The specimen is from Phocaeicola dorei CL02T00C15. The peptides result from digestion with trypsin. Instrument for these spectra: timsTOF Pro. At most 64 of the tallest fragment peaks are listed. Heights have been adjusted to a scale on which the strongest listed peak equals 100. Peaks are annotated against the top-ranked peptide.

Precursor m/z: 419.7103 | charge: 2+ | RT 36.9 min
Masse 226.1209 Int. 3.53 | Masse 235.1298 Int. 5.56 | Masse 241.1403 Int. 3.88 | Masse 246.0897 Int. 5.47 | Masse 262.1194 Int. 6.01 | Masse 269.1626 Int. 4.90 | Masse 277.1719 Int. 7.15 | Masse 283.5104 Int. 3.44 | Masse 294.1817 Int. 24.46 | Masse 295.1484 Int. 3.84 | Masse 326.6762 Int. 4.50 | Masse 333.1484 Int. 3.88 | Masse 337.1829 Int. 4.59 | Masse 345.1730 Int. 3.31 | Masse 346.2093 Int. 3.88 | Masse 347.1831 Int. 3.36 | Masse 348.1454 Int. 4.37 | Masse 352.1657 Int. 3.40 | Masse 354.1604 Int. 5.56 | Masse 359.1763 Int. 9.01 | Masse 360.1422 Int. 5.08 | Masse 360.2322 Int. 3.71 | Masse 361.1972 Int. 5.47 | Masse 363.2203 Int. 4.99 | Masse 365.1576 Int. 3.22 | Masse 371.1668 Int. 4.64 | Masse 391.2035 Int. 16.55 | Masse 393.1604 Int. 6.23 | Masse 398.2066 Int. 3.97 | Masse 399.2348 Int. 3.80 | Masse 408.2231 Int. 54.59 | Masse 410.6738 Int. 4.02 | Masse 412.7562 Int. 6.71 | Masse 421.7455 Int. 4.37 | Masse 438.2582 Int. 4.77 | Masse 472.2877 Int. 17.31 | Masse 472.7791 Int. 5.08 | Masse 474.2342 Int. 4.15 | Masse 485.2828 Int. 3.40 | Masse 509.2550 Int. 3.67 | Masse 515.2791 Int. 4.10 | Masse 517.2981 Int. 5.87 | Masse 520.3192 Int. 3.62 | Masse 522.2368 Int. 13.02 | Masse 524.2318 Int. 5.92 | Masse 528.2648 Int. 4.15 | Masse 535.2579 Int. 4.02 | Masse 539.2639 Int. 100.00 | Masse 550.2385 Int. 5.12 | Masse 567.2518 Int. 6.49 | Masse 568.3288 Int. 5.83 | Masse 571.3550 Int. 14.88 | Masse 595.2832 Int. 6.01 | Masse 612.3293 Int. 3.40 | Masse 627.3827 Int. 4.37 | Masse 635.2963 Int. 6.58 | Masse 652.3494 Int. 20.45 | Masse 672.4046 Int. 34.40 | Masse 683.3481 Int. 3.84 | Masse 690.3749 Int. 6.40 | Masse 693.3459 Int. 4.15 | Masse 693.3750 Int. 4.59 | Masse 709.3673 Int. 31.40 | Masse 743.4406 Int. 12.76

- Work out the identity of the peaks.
  - 294.1817: y2 +FK
- 408.2231: y3 +N
- 539.2639: y4 +M
- 652.3494: y5 +L
- 326.6762: y5^2+
- 709.3673: y6 +G
- 391.2035: y3-NH3
- 522.2368: y4-NH3
- 246.0897: internal-MN
- 262.1194: internal-NF
- 359.1763: internal-LMN
- 393.1604: internal-MNF

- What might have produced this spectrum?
  EGLMNFK 0.99

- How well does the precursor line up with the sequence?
  That is an error of +0.7 ppm, since the calculated m/z is 419.7100.

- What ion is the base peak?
  Ion y4 is the peak at m/z 539.2639: the last 4 residues (MNFK), charge 1+.

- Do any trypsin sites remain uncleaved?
  It has none.